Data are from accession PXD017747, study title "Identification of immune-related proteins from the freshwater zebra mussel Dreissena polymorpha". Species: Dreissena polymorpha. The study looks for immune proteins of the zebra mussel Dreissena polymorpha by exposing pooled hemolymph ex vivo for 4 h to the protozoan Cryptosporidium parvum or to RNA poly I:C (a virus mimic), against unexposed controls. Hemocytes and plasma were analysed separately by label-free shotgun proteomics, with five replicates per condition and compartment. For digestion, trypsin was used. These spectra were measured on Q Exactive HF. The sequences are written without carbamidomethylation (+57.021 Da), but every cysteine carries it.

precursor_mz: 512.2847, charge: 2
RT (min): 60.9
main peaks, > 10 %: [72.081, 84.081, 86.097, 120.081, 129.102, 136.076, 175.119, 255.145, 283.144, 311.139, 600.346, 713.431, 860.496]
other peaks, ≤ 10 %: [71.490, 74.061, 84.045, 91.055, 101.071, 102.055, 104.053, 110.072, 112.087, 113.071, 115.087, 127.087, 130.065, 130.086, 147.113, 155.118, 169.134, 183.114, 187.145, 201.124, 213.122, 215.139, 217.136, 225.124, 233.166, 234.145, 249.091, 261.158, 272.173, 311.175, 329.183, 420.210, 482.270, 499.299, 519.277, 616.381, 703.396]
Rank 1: YFLTNLPR (99%)
Mods: none | Precursor mass error: -0.1 ppm | Bond coverage: 6 of 7 | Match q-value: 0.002 | Source protein: Uncharacterized protein (DPMN_025220, A0A9D4LR08) | Location: 160-167 | Protein's organism: Dreissena polymorpha | Precursor neutral mass: 1022.555 Da | Residues whose order the peaks leave open: N5-L6
Fragment ions: {"175.119": "y1", "272.173": "y2", "499.299": "y4", "600.346": "y5", "713.431": "y6", "860.496": "y7", "311.139": "b2", "255.145": "y2-NH3", "482.270": "y4-NH3", "283.144": "a2", "187.145": "internal LT-CO", "215.139": "internal LT", "233.166": "internal FL-CO", "261.158": "internal FL", "329.183": "internal LTN", "74.061": "imm(T)", "86.097": "imm(L/I)", "112.087": "imm(R-NH3)", "120.081": "imm(F)", "136.076": "imm(Y)"}